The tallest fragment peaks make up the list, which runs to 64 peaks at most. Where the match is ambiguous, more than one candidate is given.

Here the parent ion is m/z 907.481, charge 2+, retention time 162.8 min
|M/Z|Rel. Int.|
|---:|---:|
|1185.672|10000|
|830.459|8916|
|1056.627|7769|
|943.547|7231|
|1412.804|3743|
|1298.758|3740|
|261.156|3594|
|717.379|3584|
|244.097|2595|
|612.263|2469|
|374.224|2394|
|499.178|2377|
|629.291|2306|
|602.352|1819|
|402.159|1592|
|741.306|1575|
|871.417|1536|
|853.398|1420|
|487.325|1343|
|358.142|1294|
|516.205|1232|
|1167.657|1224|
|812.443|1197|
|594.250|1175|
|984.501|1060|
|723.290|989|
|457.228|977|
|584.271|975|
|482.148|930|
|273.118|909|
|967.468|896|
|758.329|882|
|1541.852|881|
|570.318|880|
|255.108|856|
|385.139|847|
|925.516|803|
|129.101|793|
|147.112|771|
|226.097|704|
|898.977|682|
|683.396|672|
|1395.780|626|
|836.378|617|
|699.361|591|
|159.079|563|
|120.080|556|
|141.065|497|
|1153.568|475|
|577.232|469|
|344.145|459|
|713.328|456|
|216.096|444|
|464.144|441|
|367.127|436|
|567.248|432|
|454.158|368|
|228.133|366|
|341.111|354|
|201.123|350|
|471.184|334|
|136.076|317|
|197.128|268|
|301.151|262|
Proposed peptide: GTNENLELILDDLINK
Assignment confidence: 99%
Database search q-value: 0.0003; From protein: HTH_8 domain-containing protein (HPBE_LOCUS19891, A0A183GCJ2); Protein positions: 50-65; Order not shown by the fragments: G1-T2
Identified fragments: 129.101 [y1-H2O], 141.065 [b2-H2O], 147.112 [y1], 159.079 [b2], 216.096 [int. TN], 228.133 [int. NL], 255.108 [b3-H2O], 261.156 [y2], 273.118 [b3], 344.145 [int. LDD], 385.139 [b4-NH3], 402.159 [b4], 457.228 [int. ILDD], 487.325 [y4], 499.178 [b5-NH3], 516.205 [b5], 602.352 [y5], 612.263 [b6-NH3], 629.291 [b6], 699.361 [y6-H2O], 717.379 [y6], 741.306 [b7-NH3], 758.329 [b7], 830.459 [y7], 853.398 [b8-H2O], 871.417 [b8], 898.977 [parent-NH3 2+], 943.547 [y8], 967.468 [b9-NH3], 984.501 [b9], 1056.627 [y9], 1167.657 [y10-H2O], 1185.672 [y10], 1298.758 [y11], 1395.780 [y12-NH3], 1412.804 [y12], 1541.852 [y13]

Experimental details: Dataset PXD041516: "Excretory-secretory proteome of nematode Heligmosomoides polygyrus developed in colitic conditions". Source organism: Heligmosomoides polygyrus bakeri. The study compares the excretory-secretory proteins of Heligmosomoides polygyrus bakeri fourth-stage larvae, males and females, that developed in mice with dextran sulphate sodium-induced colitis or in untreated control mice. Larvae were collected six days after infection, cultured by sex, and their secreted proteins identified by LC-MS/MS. Conditions of this sample: material: excretory-secretory products; time: L4 stage (6 days post infection). The enzyme used for digestion was trypsin. These spectra were measured on LTQ Orbitrap Elite.